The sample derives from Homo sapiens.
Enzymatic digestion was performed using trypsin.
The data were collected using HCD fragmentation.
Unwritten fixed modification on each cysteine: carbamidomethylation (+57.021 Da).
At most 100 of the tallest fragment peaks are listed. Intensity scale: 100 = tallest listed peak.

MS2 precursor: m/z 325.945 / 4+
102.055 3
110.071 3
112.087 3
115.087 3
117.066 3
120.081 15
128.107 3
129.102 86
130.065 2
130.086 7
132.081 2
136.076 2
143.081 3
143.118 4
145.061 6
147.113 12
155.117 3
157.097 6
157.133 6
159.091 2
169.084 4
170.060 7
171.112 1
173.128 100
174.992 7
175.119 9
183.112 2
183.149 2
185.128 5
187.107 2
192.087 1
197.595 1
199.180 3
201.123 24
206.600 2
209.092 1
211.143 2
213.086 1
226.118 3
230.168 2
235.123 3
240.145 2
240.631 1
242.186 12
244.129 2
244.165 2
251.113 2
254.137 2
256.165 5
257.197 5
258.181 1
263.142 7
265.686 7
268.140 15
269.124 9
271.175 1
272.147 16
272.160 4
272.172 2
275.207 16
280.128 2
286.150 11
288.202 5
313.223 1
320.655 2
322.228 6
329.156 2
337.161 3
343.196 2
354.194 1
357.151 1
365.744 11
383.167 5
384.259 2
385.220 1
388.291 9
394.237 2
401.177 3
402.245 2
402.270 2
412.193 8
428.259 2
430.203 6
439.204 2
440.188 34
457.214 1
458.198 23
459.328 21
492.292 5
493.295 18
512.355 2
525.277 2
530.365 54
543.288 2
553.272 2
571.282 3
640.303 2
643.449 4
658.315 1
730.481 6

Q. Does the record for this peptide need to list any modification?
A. Reportable modification: yes; acetylation on the N-terminus.

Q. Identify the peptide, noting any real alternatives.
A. {"(ac)-ERSGVSLAALKK": "99%"}

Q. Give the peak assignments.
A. 147.113 = y1, 275.207 = y2, 388.291 = y3, 459.328 = y4, 230.168 = y4^2, 530.365 = y5, 265.686 = y5^2, 643.449 = y6, 322.228 = y6^2, 730.481 = y7, 365.744 = y7^2, 244.165 = y7^3, 571.282 = b5, 658.315 = b6, 129.102 = y1-H2O, 130.086 = y1-NH3, 257.197 = y2-H2O, 258.181 = y2-NH3, 553.272 = b5-H2O, 640.303 = b6-H2O, 320.655 = b6-H2O^2, 543.288 = a5, 226.118 = int. SGV-H2O, 244.129 = int. SGV, 256.165 = int. LAA, 272.160 = int. SLA, 313.223 = int. ALK, 343.196 = int. SLAA, 384.259 = int. AALK, 102.055 = E immonium, 112.087 = R-NH3 immonium

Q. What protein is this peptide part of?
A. Histone H1.4 (H1-4, P10412), residues 53 to 64 (other genes whose proteins hold it: 2).

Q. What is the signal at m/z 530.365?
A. Peak m/z 530.365 -> y5: the last 5 residues (AALKK), charge 1+.